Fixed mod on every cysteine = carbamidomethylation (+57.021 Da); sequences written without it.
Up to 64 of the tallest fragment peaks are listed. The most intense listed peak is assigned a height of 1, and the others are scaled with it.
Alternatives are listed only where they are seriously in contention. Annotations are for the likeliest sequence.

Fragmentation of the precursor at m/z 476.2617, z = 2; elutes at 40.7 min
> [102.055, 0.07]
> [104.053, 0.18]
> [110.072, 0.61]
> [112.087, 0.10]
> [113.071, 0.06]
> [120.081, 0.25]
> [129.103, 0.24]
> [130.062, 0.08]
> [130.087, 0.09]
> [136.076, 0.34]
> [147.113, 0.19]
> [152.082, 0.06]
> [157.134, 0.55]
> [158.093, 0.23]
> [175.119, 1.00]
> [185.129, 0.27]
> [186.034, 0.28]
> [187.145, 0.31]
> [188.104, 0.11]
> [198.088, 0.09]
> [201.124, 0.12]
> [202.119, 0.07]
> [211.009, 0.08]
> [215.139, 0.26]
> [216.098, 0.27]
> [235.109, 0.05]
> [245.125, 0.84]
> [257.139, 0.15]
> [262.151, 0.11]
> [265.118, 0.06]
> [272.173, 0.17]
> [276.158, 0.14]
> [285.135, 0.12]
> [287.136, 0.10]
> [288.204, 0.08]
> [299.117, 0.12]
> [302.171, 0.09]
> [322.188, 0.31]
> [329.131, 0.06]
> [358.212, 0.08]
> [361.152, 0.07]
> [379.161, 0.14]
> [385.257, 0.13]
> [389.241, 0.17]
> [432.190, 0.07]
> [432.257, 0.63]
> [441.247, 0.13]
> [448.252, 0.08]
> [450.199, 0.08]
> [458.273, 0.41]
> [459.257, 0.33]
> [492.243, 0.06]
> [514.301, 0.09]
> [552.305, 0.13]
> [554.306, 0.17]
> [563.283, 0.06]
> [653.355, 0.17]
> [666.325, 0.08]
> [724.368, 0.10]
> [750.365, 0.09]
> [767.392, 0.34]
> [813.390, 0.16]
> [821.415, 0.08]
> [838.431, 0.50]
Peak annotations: 147.11 [y1+], 276.16 [y2+], 389.24 [y3+], 552.31 [y4+], 653.36 [y5+], 767.39 [y6+], 838.43 [y7+], 185.13 [b2+], 563.28 [b5+], 129.10 [y1-H2O+], 130.09 [y1-NH3+], 750.37 [y6-NH3+], 821.42 [y7-NH3+], 157.13 [a2+], 287.14 [internal ANT], 361.15 [internal NTY-H2O], 379.16 [internal NTY], 450.20 [internal ANTY], 492.24 [internal NTYI], 102.06 [E immonium], 136.08 [Y immonium]
Interpretation: IANTYIEK
Chance of being right: 99%
Elemental formula: C43H70N10O14; Backbone bonds with an ion: 7 of 7; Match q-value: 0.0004

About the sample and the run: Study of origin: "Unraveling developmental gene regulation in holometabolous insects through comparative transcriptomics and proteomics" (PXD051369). Sampled organism(s): Bombyx mori. Sample conditions: material: whole animal; time: pupa, day 3 post-pupation; stage: pupa. Protein cleavage by trypsin. Mass spectrometer Orbitrap Exploris 480, fragmentation HCD.